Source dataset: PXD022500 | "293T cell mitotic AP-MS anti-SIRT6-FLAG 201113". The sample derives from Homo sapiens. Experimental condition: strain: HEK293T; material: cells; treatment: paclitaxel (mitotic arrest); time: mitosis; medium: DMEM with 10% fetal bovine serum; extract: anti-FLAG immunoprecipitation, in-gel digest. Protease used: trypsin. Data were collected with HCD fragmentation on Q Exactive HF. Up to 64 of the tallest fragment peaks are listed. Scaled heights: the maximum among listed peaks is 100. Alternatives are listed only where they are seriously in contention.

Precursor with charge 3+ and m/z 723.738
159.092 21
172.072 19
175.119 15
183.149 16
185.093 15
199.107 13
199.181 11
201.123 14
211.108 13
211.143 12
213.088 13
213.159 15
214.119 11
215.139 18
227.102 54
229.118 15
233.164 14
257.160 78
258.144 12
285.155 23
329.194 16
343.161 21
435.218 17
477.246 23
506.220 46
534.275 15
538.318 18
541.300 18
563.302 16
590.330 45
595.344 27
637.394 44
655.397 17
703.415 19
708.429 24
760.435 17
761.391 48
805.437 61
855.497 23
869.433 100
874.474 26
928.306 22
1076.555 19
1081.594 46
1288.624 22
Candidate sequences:
#1 (cam)-NLPLHELITPEFISTFIK (40%)
Neutral mass: 2168.192 Da
Fragment ions:
- b1, 172.072
- a2, 257.160
- b2, 285.155
- int(PLHE), 477.246
- y9^2, 541.300
- int(PLHEL), 590.330
- y5, 595.344
- int(PLHELI), 703.415
- y6, 708.429
- b6, 761.391
- y7, 855.497
- b7, 874.474
- y9, 1081.594